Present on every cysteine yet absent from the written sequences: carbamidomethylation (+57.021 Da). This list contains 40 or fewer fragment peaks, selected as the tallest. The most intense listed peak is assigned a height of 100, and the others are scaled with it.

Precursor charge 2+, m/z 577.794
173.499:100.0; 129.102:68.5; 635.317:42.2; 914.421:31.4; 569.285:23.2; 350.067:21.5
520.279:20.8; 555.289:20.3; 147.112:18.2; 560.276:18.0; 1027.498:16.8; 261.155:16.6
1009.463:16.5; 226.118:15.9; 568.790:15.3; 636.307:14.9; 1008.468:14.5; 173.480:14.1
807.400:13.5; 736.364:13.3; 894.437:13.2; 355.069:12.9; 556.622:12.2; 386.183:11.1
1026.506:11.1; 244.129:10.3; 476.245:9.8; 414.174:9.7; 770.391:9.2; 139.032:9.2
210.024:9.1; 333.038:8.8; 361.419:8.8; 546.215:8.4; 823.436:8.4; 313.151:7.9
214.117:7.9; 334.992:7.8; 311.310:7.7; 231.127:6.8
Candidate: RLSYN(+0.98)TASNK, secure
Modified residues: deamidation on N5
Molecular formula: C48H79N15O18
Intensity explained: 41%
Bond coverage: 6 of 9
Source protein: Large ribosomal subunit protein eL34 (Rpl34, Q9D1R9)
Organism: Mus musculus
Precursor neutral mass: 1153.573 Da
Ion assignments: 147.112 = y1, 261.155 = y2, 520.279 = b4, 635.317 = b5, 736.364 = b6, 807.400 = b7, 894.437 = b8, 1008.468 = b9, 129.102 = y1-H2O, 244.129 = y2-NH3, 568.790 = parent-H2O²⁺, 569.285 = parent-NH3²⁺, 1009.463 = b9 M+1

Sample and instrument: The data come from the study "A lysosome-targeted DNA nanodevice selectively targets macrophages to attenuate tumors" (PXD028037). Sampled organism(s): Mus musculus. For digestion, trypsin was used. Spectra were acquired by HCD fragmentation; the instrument was Orbitrap Fusion Lumos.